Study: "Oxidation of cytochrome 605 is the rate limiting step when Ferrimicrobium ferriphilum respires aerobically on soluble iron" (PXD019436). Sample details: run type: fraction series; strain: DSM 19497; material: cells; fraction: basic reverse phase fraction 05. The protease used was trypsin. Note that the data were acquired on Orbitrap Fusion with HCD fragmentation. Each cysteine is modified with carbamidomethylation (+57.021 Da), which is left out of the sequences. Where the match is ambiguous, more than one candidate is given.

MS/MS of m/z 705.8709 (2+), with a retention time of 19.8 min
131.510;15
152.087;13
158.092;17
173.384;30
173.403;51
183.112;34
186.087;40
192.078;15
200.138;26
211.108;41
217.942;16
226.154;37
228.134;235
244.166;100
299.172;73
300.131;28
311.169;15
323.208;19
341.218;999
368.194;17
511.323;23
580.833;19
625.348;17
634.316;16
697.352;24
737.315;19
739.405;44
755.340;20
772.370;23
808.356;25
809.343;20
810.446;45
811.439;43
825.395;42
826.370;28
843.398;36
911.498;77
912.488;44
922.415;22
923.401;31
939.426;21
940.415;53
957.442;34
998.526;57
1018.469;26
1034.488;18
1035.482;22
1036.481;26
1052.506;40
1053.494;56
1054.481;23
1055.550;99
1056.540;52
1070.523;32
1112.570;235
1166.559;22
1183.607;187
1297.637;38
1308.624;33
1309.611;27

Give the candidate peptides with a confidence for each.
INAGGSTANNGIPPK
Assignment confidence: 0.99
Runners-up: n/a

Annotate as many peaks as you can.
158.092 int. NA-CO; 186.087 int. NA; 200.138 a(2); 211.108 b(2)-NH3; 226.154 y(2)-H2O; 228.134 b(2); 244.166 y(2); 299.172 b(3); 300.131 int. ANN; 323.208 y(3)-H2O; 341.218 y(3); 511.323 y(5); 697.352 precursor-NH3++; 739.405 y(7); 810.446 y(8); 911.498 y(9); 939.426 b(11)-H2O; 940.415 b(11)-NH3; 957.442 b(11); 998.526 y(10); 1052.506 b(12)-H2O; 1053.494 b(12)-NH3; 1055.550 y(11); 1070.523 b(12); 1112.570 y(12); 1183.607 y(13)